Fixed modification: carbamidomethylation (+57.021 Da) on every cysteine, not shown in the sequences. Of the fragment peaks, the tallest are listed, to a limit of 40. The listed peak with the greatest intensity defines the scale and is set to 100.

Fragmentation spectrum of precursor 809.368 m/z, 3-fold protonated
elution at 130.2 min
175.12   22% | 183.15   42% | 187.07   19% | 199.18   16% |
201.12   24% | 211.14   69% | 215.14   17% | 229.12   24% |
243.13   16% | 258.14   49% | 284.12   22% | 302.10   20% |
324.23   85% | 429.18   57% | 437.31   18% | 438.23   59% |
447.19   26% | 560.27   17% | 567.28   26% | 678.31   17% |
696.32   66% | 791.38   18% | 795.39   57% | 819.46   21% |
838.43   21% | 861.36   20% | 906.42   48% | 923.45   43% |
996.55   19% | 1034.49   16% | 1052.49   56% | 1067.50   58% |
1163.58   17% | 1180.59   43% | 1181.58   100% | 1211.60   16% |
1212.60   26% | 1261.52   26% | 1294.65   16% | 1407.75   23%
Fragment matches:
696.32 y5+
438.23 y3+
795.39 y6+
429.18 b4-H2O+
1052.49 y8+
258.14 y2-NH3+
906.42 y7-NH3+
923.45 y7+
447.19 b4+
567.28 y4+
1261.52 b12+
201.12 int(DL-CO)
229.12 int(DL)
302.10 int(GED)
861.36 b8+
187.07 b2+
678.31 y5-H2O+
215.14 int(LE-CO)
560.27 b5+
243.13 int(LE)
Match: EGIM[Oxidation]IGEDVGEDLEQVEEYQK
Assignment confidence: 99%
Elemental formula: C102H160N24O42S
Theoretical neutral mass: 2425.0843 Da
Matched intensity: 51%
Bond coverage: 11 of 20
Source protein: SPTA (MEDL_68691, A0A8S3VPY6)
Species: Mytilus edulis
Measured neutral mass: 2425.082 Da
Residues whose order the peaks leave open: E1-G2, I3-M4, G6-D8, V9-D12, Y19-K21

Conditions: The biological source of the sample is Mytilus edulis. Sample conditions: material: digestive gland mitochondria; extract: phosphoprotein enrichment; treatment: normoxic control. Proteolysis: trypsin. Note that the instrument was Q Exactive.